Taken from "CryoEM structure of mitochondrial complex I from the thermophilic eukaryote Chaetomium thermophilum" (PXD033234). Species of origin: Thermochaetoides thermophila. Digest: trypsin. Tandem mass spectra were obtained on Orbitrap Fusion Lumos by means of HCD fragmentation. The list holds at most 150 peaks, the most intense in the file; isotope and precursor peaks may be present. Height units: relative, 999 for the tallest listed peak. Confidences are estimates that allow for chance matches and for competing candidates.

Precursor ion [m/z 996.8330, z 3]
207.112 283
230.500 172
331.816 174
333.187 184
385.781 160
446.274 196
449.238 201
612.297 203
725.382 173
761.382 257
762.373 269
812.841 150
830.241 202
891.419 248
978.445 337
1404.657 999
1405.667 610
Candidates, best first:
- AYLTYIVPLSTSFQPESLSEGSGDIASR (90%)
Modified residues: none
Monoisotopic mass: 2987.4764 Da
Matched intensity: 77%
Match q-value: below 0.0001
Taxon: Chaetomium thermophilum
Order not fixed by the main ion series: A1-T4, V7-Q14, P15-L18, G21-D24, A26-R28
Ions assigned:
- y3 +ASR, 333.187
- y4 +I, 446.274
- y8, 762.373
- y9 +E, 891.419
- y10 +S, 978.445
- y14, 1404.657
- b4, 449.238
- b5 +Y, 612.297
- b6 +I, 725.382
- a2, 207.112
- y14 M+1, 1405.667